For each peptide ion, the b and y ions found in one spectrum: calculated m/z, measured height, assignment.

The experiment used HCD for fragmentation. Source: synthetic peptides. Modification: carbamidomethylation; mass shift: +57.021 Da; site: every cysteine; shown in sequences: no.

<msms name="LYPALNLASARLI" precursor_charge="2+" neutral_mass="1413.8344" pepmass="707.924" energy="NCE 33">
<mass_to_charge>1138.69 1041.64 970.60 857.52 743.48 672.37 651.38 630.39 569.85 559.36 558.33 485.81 472.32 445.24 401.29 374.21 277.15 245.19</mass_to_charge>
<i>70 24 43 62 32 1 8 82 100 38 2 1 10 5 6 3 17 2</i>
<ion>"y11" "y10" "y9" "y8" "y7" "b6" "y12(2+)" "y6" "y11(2+)" "y5" "b5" "y9(2+)" "y4" "b4" "y3" "b3" "b2" "y2"</ion>
</msms>

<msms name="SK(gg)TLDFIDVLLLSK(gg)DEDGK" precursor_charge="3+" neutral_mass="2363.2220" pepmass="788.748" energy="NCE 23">
<mass_to_charge>1359.75 1246.67 1133.58 1118.57 1081.05 1034.52 1018.03 1005.48 967.51 919.49 910.97 892.40 805.37 780.44 779.92 736.92 723.38 680.38 623.84 616.33 567.30 563.23 559.79 517.76 503.25 446.70 431.22 330.18 319.16 204.13</mass_to_charge>
<i>18 26 39 34 18 25 97 64 34 10 9 100 42 32 20 19 13 46 53 16 31 25 16 10 10 8 15 31 14 23</i>
<ion>"b11" "b10" "b9" "y9" "b17(2+)" "b8" "y17(2+)" "y8" "y16(2+)" "b7" "y15(2+)" "y7" "y6" "b13(2+)" "y13(2+)" "b12(2+)" "y12(2+)" "b11(2+)" "b10(2+)" "y10(2+)" "b9(2+)" "y5" "y9(2+)" "b8(2+)" "y8(2+)" "y7(2+)" "b3" "b2" "y3" "y2"</ion>
</msms>

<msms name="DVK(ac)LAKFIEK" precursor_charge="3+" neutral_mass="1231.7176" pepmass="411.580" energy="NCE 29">
<mass_to_charge>848.52 844.49 735.44 664.40 569.33 559.35 536.31 509.82 498.29 424.77 389.24 385.21 368.22 332.71 276.16 268.66 215.10 147.11</mass_to_charge>
<i>10 3 28 9 1 5 17 100 3 16 9 9 4 3 13 1 10 20</i>
<ion>"y7" "b7" "y6" "y5" "b5" "y9(2+)" "y4" "y8(2+)" "b4" "y7(2+)" "y3" "b3" "y6(2+)" "y5(2+)" "y2" "y4(2+)" "b2" "y1"</ion>
</msms>

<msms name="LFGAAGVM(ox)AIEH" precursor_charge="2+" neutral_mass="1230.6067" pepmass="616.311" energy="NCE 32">
<mass_to_charge>1118.53 971.46 914.44 843.40 772.37 715.34 616.28 559.77 469.24 460.26 457.72 422.21 398.20 389.22 386.69 318.18 285.12 261.16 156.08</mass_to_charge>
<i>9 100 16 53 58 14 60 7 27 8 4 15 14 8 3 76 25 60 71</i>
<ion>"y11" "y10" "y9" "y8" "y7" "y6" "y5" "y11(2+)" "y4" "b5" "y9(2+)" "y8(2+)" "y3" "b4" "y7(2+)" "b3" "y2" "b2" "y1"</ion>
</msms>

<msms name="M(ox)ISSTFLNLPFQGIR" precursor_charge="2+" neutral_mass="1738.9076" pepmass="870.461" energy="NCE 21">
<mass_to_charge>1479.80 1392.76 1305.73 1204.68 1057.62 1023.52 944.53 910.43 830.49 796.39 740.40 717.40 683.31 348.16 345.22 261.13 175.12</mass_to_charge>
<i>13 8 5 18 26 34 38 13 27 14 9 100 7 13 11 26 12</i>
<ion>"y13" "y12" "y11" "y10" "y9" "b9" "y8" "b8" "y7" "b7" "y13(2+)" "y6" "b6" "b3" "y3" "b2" "y1"</ion>
</msms>

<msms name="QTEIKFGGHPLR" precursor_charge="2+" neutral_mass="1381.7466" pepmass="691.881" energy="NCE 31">
<mass_to_charge>1153.65 1024.61 998.51 911.52 861.45 783.43 747.40 636.36 627.85 579.34 577.33 522.31 512.81 472.24 456.26 385.26 359.16 288.20 230.11 175.12</mass_to_charge>
<i>18 22 3 62 2 100 4 60 13 9 8 8 11 7 20 34 23 2 20 38</i>
<ion>"y10" "y9" "b9" "y8" "b8" "y7" "b6" "y6" "y11(2+)" "y5" "y10(2+)" "y4" "y9(2+)" "b4" "y8(2+)" "y3" "b3" "y2" "b2" "y1"</ion>
</msms>

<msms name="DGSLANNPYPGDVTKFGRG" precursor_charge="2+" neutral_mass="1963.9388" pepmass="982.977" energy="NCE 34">
<mass_to_charge>1592.78 1407.70 1293.66 1196.61 1033.54 936.49 925.46 879.47 796.89 764.44 761.38 704.35 672.29 665.37 647.33 598.81 564.33 558.25 517.27 444.21 436.23 373.17 289.16 260.09 232.14 173.06</mass_to_charge>
<i>2 7 65 14 100 7 2 6 3 39 2 2 6 12 7 4 8 4 18 10 21 9 13 33 2 5</i>
<ion>"y15" "y13" "y12" "y11" "y10" "y9" "y18(2+)" "y8" "y15(2+)" "y7" "y14(2+)" "y13(2+)" "b7" "y6" "y12(2+)" "y11(2+)" "y5" "b6" "y10(2+)" "b5" "y4" "b4" "y3" "b3" "y2" "b2"</ion>
</msms>

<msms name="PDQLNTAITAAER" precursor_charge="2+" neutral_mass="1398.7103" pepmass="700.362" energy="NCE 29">
<mass_to_charge>1302.66 1187.64 1059.58 954.49 946.50 853.44 832.45 740.36 731.40 669.32 660.37 594.32 568.27 547.28 454.23 446.24 375.20 341.15 304.16 213.09 175.12</mass_to_charge>
<i>14 13 42 1 100 5 50 7 55 6 43 6 16 49 31 15 11 100 5 28 11</i>
<ion>"y12" "y11" "y10" "b9" "y9" "b8" "y8" "b7" "y7" "b6" "y6" "y11(2+)" "b5" "y5" "b4" "y4" "y3" "b3" "y2" "b2" "y1"</ion>
</msms>